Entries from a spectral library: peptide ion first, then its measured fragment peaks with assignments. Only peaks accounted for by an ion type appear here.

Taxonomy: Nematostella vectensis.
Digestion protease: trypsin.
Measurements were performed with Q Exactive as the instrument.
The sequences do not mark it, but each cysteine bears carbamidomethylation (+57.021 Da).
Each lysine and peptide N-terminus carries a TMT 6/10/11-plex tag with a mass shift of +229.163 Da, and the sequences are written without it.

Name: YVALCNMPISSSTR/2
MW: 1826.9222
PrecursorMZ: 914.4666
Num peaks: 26
112.087 59 imm(R-NH3)
133.042 54 imm(C(cam))
136.075 106 imm(Y)
158.092 61 y1-NH3
175.118 258 y1
230.169 999 whole tag
259.139 41 y2-NH3
365.237 174 a1
393.232 501 b1
464.307 93 a2
492.301 297 b2
537.261 56 y5
563.337 306 b3
676.421 172 b4
730.368 52 y7-NH3
747.402 151 y7
836.453 85 b5
905.458 81 p-H2O²⁺
950.492 201 b6
992.472 56 y9
1053.533 52 a7
1081.533 214 b7
1152.509 171 y10
1265.592 151 y11
1336.627 272 y12
1435.695 195 y13
ID confidence: 99%

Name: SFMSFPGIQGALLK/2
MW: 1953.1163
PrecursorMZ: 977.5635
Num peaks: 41
120.080 52 imm(F)
155.081 79 internal PG
230.169 999 whole tag
242.148 41 internal IQ
257.123 45 internal QGA
268.164 78 internal PGI
289.206 102 a1
317.201 373 b1
370.207 33 internal IQGA
376.274 725 y1
396.222 134 internal PGIQ
436.273 154 a2
446.258 41 b2-H2O
464.268 416 b2
489.357 345 y2
524.281 61 internal PGIQGA
567.313 119 a3
595.308 446 b3
602.440 238 y3
654.345 109 a4
664.328 161 b4-H2O
673.478 96 y4
682.339 780 b4
730.498 276 y5
801.412 338 a5
811.397 173 b5-H2O
829.407 488 b5
841.529 70 y6-NH3
858.555 190 y6
969.056 103 p-NH3²⁺
983.481 154 b7
1028.662 84 y8
1068.567 69 a8
1096.565 111 b8
1125.713 638 y9
1224.621 48 b9
1272.781 65 y10
1281.645 74 b10
1352.678 48 b11
1359.807 65 y11
1465.760 38 b12
ID confidence: 99%